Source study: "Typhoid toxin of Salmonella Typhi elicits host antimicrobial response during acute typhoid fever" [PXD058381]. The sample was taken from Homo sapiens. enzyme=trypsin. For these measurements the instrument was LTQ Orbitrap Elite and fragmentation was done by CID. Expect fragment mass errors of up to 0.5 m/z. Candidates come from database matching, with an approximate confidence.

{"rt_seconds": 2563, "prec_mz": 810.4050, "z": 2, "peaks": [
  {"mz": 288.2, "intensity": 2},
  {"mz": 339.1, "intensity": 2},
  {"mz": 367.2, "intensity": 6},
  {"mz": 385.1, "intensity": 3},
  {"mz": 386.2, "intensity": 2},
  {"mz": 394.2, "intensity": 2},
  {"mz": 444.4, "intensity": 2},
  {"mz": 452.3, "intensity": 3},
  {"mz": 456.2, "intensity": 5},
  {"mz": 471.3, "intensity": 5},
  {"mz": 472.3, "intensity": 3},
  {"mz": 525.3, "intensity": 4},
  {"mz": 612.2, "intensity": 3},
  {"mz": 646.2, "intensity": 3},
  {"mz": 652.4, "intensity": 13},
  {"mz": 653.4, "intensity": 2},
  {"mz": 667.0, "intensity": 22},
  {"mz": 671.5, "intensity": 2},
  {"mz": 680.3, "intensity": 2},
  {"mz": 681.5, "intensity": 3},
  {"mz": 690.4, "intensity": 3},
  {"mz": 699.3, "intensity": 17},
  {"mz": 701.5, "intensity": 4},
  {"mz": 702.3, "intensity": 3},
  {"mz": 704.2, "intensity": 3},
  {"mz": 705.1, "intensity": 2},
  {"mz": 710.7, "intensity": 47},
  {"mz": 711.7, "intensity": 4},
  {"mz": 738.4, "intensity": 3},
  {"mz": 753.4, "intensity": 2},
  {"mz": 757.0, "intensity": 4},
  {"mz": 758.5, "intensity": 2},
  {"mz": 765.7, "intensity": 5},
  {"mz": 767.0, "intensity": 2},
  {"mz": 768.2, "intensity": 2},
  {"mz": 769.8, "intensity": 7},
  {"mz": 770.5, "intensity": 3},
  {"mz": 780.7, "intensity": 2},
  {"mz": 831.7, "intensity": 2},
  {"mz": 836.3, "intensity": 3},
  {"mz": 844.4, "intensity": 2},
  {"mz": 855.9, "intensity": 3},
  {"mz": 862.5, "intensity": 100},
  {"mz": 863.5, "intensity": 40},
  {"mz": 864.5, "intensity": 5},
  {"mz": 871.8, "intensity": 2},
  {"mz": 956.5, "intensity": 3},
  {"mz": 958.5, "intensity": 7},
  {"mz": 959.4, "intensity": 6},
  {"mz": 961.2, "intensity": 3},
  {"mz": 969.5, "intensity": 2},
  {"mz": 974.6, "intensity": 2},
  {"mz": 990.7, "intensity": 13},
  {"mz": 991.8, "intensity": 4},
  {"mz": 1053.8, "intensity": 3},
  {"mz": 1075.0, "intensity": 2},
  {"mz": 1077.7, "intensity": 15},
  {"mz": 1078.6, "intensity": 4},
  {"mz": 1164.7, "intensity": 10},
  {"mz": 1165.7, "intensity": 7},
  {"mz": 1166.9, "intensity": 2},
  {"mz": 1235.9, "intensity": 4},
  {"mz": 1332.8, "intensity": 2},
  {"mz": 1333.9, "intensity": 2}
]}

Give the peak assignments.
y3 +NYR 452.3 | y5 +SI 652.4 | y7 +PI 862.5 | y8 +K 990.7 | y9 +S 1077.7 | y10 +S 1164.7 | y11 +A 1235.9 | y12 +P 1332.8 | y12++ 667.0 | y13++ +S 710.7 | b3 +[+27.9949]-GDS 288.2 | b4 +P 385.1 | b5 +A 456.2 | b8 +SSK 758.5 | b4-H2O 367.2 | b6-H2O 525.3 | b7-H2O 612.2 | y5 M+1 653.4 | y7 M+1 863.5 | y8 M+1 991.8 | y9 M+1 1078.6 | y10 M+1 1165.7 | y12 M+1 1333.9

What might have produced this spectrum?
[+27.9949]-GDSPASSKPISINYR
P(correct): 85%
Close rivals: another sequence or form (15%)